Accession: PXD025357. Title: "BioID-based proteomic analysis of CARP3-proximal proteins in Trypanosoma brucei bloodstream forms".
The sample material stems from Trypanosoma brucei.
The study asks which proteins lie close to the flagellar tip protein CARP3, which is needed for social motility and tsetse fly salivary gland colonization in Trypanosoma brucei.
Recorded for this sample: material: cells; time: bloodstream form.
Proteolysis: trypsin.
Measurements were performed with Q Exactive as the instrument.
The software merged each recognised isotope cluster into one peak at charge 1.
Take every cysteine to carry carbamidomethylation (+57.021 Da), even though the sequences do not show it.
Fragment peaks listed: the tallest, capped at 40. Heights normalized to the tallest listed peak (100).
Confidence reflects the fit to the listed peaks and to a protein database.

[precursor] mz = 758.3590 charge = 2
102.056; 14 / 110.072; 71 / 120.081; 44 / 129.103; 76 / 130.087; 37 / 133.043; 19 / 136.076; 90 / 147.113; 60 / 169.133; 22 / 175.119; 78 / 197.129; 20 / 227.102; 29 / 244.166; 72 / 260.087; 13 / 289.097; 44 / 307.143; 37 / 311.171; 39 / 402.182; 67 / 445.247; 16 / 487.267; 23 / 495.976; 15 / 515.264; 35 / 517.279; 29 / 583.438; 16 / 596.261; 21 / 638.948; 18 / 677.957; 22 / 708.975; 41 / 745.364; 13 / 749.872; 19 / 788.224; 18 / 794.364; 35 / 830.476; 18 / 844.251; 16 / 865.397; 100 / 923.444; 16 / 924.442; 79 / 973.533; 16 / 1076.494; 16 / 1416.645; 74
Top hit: VPENTTENNPLCK (high, 99%)
Mods: only the fixed ones; Formula: C62H102N18O24S; Precursor mass error: -0.0 ppm; Matched intensity: 28%; Protein: C2 domain-containing protein (Tb11.01.2730, Q383I3); Position in protein: 158-170; Organism: Trypanosoma brucei; Neutral mass: 1514.703 Da
Labelled peaks:
102.056  immonium E
129.103  y(1)-H2O
130.087  y(1)-NH3
133.043  immonium C(cam)
147.113  y(1)
169.133  a(2)
197.129  b(2)
307.143  y(2)
517.279  y(4)
745.364  y(6)
1076.494  y(9)
1416.645  y(12)